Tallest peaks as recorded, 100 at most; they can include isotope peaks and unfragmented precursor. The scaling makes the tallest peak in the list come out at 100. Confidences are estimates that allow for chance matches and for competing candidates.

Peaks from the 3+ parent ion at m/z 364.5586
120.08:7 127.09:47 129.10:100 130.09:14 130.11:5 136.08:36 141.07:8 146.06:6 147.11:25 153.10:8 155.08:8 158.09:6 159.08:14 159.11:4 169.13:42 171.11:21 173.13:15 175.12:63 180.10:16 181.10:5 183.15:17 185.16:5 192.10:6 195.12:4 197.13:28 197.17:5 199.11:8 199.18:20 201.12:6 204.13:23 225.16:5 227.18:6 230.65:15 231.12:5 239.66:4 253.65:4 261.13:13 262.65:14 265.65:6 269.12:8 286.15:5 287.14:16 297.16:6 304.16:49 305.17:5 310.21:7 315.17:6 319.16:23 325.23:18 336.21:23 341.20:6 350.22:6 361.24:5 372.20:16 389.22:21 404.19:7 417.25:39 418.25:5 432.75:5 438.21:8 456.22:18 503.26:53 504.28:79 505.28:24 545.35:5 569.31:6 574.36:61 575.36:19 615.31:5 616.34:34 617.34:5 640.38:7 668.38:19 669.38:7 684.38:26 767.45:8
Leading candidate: KVPVLVHN(+0.98)GK
Confidence: probable, 90%
Modifications: deamidation on N8
Formula: C50H86N14O13
Calculated monoisotopic mass: 1090.6499 Da
Error: +3.7 ppm
Matched intensity: 21%
Bonds covered: 7 of 9
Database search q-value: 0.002
Measured neutral mass: 1090.654 Da
Annotation: 147.11 = y1+ | 204.13 = y2+ | 319.16 = y3+ | 456.22 = y4+ | 668.38 = y6+ | 767.45 = y7+ | 432.75 = y8++ | 325.23 = b3+ | 129.10 = y1-H2O+ | 130.09 = y1-NH3+ | 438.21 = y4-H2O+ | 310.21 = b6-NH3++ | 130.11 = y1-H2O+ 13C | 669.38 = y6+ 13C

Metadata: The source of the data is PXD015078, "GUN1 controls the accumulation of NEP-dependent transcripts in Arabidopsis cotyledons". Origin (species): Arabidopsis thaliana. Proteins were digested with trypsin. Analysis was carried out on Q Exactive.